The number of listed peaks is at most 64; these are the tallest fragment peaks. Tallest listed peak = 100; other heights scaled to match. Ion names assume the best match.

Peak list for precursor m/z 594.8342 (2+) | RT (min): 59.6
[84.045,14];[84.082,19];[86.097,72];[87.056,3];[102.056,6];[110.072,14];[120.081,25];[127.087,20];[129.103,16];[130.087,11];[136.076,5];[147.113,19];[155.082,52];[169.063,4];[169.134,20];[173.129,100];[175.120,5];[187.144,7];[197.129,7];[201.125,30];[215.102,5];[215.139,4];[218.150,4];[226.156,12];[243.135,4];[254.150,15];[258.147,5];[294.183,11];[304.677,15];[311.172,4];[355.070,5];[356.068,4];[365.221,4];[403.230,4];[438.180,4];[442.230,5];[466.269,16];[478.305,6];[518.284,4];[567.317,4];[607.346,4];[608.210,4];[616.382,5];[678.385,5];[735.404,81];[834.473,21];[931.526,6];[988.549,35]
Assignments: 173.129 = a2; 735.404 = y7; 86.097 = imm(L/I); 155.082 = int GP; 988.549 = y10; 201.125 = b2; 120.081 = imm(F); 834.473 = y8; 169.134 = int PV-CO; 127.087 = int GP-CO; 147.113 = y1; 84.082 = imm(K-NH3); 129.103 = y1-H2O; 466.269 = y9 2+; 254.150 = int GPV; 84.045 = imm(E-H2O); 130.087 = y1-NH3; 294.183 = y2; 197.129 = int PV; 931.526 = y9; 478.305 = y4; 102.056 = imm(E); 258.147 = b3; 678.385 = y6; 607.346 = y5; 215.139 = int EL-CO; 365.221 = y3; 567.317 = int PVGAEL; 311.172 = int GPVG; 243.135 = int EL
Best candidate: SLGPVGAELAFK 99%
Elemental formula: C55H89N13O16
Theoretical neutral mass: 1187.6550 Da
Precursor mass error: -1.0 ppm
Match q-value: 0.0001
Species: Homo sapiens

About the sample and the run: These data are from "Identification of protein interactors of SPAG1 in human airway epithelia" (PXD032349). The sample was sourced from Homo sapiens. Proteolytic enzyme: trypsin. The measurements used Q Exactive HF as the mass spectrometer and HCD for fragmentation.